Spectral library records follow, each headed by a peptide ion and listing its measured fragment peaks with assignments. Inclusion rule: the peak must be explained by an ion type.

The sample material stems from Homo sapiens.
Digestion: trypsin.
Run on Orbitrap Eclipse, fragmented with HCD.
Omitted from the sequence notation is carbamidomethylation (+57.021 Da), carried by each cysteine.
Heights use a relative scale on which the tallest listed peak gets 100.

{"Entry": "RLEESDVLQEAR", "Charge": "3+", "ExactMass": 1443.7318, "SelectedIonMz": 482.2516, "mass": [112.086,158.091,175.118,242.150,243.127,246.155,270.190,300.161,308.674,356.667,357.187,375.197,399.234,485.246,486.231,503.255,528.277,597.294,615.305,616.339,713.302,715.408,730.335,829.402,914.490,942.483], "rel_int": [1,1,13,5,3,20,2,3,6,2,2,19,6,3,11,65,10,4,3,43,3,6,100,43,2,5], "assignment": ["imm(R-NH3)","y1-NH3","y1","internal-LQ","y4-H2O 2+","y2","b2","y5-NH3 2+","y5 2+","b6-H2O 2+","y3-H2O","y3","b3","y4-H2O","y4-NH3","y4","b4","b5-H2O","b5","y5","b6-NH3","y6","b6","b7","a8","b8"]}
Match confidence: almost certain

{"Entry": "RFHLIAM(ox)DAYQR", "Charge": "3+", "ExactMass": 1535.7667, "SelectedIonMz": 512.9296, "mass": [110.071,136.076,175.119,277.664,441.239,537.293,554.321,652.307,667.405,806.381,870.381,871.380], "rel_int": [13,19,34,35,100,39,72,37,23,50,31,33], "assignment": ["imm(H)","imm(Y)","y1","b4 2+","b3","b4-NH3","b4","y5","b5","y7-CH4SO","y7","y7 iso1"]}
Match confidence: almost certain

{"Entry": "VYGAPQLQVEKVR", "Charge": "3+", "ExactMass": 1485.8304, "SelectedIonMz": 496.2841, "mass": [136.076,175.119,198.124,221.092,226.119,235.144,263.139,274.187,292.131,320.161,339.202,402.283,436.269,467.261,491.298,491.790,500.300,540.314,548.828,584.345,612.856,630.392,694.386,741.430,758.450,871.532,982.559,999.588,1096.641], "rel_int": [39,8,3,6,19,38,8,2,2,9,4,4,2,4,2,4,4,5,100,6,29,11,15,2,20,27,3,8,10], "assignment": ["imm(Y)","y1","internal-PQ-CO","internal-YG","internal-PQ","a2","b2","y2","internal-YGA","b3","internal-PQL","y3","y7 2+","internal-PQLQ","y8-H2O 2+","y8-NH3 2+","y8 2+","y9-NH3 2+","y9 2+","y10 2+","y11 2+","y5","y12 2+","y6-NH3","y6","y7","y8-NH3","y8","y9"]}
Match confidence: almost certain